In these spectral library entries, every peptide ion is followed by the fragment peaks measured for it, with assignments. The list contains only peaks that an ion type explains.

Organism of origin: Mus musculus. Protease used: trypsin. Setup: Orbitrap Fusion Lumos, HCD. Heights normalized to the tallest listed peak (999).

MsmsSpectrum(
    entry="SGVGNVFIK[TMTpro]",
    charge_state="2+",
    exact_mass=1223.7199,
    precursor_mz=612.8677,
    mz=[120.08,157.10,172.07,186.12,214.12,226.12,244.13,247.14,271.14,283.14,301.15,305.21,328.16,361.19,370.21,387.20,397.18,398.17,415.19,418.21,451.32,486.27,496.25,497.24,514.26,564.40,643.32,644.30,693.46,711.47,810.54,924.59,981.61],
    intensity=[34,27,110,41,34,84,74,16,154,35,42,85,15,19,20,21,69,293,76,24,883,49,56,152,112,670,14,30,24,999,157,39,57],
    label=["F immonium","int(GV)","int(GN)","int(NV-CO)","int(NV)","b3-H2O","b3","int(VF)","int(VGN)","b4-H2O","b4","intact tag","int(GVGN)","int(NVF)","int(VGNV)","a5","b5-H2O","b5-NH3","b5","int(GNVF)","y1","a6","b6-H2O","b6-NH3","b6","y2","b7-H2O","b7-NH3","y3-H2O","y3","y4","y5","y6"]
)
Posterior probability: 0.99